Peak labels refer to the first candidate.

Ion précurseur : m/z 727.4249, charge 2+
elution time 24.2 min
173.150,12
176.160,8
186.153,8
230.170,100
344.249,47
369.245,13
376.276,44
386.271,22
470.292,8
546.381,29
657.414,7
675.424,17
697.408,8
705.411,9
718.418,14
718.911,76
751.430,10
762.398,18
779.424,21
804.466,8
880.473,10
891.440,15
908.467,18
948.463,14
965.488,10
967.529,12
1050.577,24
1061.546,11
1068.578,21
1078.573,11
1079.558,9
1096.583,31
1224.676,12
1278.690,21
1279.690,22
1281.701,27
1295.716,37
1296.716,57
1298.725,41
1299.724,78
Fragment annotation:
mz,ion
230.17,whole tag
376.28,y1
386.27,b1
470.29,b2-NH3
546.38,y3
657.41,y4-H2O
675.42,y4
718.42,p-H2O²⁺
718.91,p-NH3²⁺
751.43,a4
762.40,b4-NH3
779.42,b4
804.47,y5
880.47,a5
891.44,b5-NH3
908.47,b5
948.46,b6-NH3
965.49,b6
967.53,y6
1050.58,a7
1061.55,b7-NH3
1068.58,y7
1078.57,b7
Interpretation: [TMT6plex]-RTYEEGLK[TMT6plex] (confidence 0.99)
Modifications: a TMT 6/10/11-plex tag on the N-terminus and a TMT 6/10/11-plex tag on K8
Chemical formula: C59[13C]8H110N14[15N]2O19
Monoisotopic mass: 1452.8342 Da
Precursor error: +0.7 ppm
Bond coverage: 7 of 7
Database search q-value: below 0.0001
From protein: Stress-induced-phosphoprotein 1 (STIP1, P31948)
Precursor neutral mass: 1452.835 Da
Order not shown by the fragments: none

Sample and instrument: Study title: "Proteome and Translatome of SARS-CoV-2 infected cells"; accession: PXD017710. The specimen is from Homo sapiens. Sample conditions: run type: fraction series; material: cells; fraction: 3. The peptides result from digestion with trypsin. Run on Q Exactive HF, fragmented with HCD.